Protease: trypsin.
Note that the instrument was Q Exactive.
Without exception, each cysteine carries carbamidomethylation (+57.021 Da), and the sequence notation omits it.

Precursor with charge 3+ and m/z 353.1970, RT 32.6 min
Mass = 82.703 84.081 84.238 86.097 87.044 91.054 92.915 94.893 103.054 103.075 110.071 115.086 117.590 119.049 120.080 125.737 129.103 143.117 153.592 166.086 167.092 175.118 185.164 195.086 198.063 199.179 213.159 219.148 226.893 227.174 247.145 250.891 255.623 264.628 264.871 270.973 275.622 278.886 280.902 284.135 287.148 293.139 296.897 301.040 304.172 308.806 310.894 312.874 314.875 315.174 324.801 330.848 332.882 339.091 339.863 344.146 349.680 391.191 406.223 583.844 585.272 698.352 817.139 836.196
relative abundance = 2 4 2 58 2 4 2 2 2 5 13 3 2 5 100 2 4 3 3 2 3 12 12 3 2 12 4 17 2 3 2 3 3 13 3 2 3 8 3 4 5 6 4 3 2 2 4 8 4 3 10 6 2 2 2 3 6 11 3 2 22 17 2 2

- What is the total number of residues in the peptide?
  It has 9 residues.

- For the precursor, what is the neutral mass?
  Neutral mass = 3 × (m/z − 1.00728) = 1056.569 Da.

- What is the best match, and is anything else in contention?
  FVILGHSER (confidence 99%)

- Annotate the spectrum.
  F immonium = 120.080; L/I immonium = 86.097; y5 = 585.272; a2 = 219.148; y6 = 698.352; y4(2+) = 264.628; H immonium = 110.071; int IL-CO = 199.179; y1 = 175.118; int VI-CO = 185.164; y3 = 391.191; y6(2+) = 349.680; y5(2+) = 293.139; int VI = 213.159; y5-H2O(2+) = 284.135; int GH-CO = 167.092; int GH = 195.086; y4-H2O(2+) = 255.623; y7(2+) = 406.223; int IL = 227.174; y8(3+) = 304.172; b2 = 247.145